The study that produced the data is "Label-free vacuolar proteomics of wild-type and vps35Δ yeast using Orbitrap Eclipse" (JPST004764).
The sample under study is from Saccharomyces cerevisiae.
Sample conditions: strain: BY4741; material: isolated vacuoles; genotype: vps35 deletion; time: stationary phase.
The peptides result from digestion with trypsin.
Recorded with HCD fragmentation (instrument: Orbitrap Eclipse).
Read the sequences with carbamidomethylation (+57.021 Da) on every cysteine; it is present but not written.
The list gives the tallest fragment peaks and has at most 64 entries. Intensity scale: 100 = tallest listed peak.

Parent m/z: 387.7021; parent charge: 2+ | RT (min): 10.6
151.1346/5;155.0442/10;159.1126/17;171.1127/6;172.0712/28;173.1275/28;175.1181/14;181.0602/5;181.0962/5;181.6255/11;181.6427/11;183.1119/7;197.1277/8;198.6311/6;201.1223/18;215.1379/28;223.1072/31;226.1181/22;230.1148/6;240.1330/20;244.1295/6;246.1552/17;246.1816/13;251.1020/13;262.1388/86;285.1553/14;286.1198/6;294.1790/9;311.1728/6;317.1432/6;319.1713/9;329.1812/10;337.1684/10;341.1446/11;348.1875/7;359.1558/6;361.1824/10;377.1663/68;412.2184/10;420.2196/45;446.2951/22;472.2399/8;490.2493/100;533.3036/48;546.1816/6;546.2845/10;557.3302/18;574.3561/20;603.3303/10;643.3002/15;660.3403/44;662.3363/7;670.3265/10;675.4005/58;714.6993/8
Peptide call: NGIIDDK [0.95]
Modified residues: none
Calculated monoisotopic mass: 773.3919 Da
Precursor mass error: -2.9 ppm
Explained intensity: 33%
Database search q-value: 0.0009
Source protein: Vacuolar protein sorting-associated protein 38 (VPS38, Q05919)
Location: 104-110
Species: Saccharomyces cerevisiae
Residues whose order the peaks leave open: N1-G2, D6-K7
Fragment matches:
262.14 → y2
377.17 → y3
490.25 → y4
603.33 → y5
172.07 → b2
285.16 → b3
244.13 → y2-H2O
359.16 → y3-H2O
472.24 → y4-H2O
155.04 → b2-NH3